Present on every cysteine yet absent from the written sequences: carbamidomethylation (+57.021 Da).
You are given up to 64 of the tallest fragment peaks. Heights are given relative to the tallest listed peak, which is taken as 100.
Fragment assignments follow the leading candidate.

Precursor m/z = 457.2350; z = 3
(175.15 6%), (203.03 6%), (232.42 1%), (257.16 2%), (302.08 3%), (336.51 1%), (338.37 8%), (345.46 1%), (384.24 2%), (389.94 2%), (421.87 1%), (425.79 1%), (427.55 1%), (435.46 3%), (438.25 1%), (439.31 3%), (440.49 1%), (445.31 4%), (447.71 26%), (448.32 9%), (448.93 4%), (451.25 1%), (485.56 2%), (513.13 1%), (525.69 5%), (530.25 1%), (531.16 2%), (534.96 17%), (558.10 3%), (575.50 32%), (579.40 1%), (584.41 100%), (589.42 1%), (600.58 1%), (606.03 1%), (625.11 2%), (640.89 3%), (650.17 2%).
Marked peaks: 584.41 is y11++ | 575.50 is y5 | 534.96 is y10++ | 203.03 is b2 | 302.08 is b3 | 640.89 is y12-H2O++ | 485.56 is y9++
Possible identities: {"AMVVHVGTDDLGR": "99%"}
Modifications: none
Calculated monoisotopic mass: 1368.6820 Da
Mass error: +0.9 ppm
Explained intensity: 62%
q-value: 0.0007
Organism: Serendipita vermifera
Residues whose order the peaks leave open: A1-M2, H5-T8, D9-R13

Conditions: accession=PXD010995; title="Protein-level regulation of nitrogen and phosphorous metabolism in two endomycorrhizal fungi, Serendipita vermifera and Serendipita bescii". Sample from Serendipita vermifera MAFF 305830. Sample details: method: 2D LC-MS/MS, LTQ Orbitrap. Enzyme: trypsin. Fragments were measured at unit resolution, so match them within 0.5 m/z.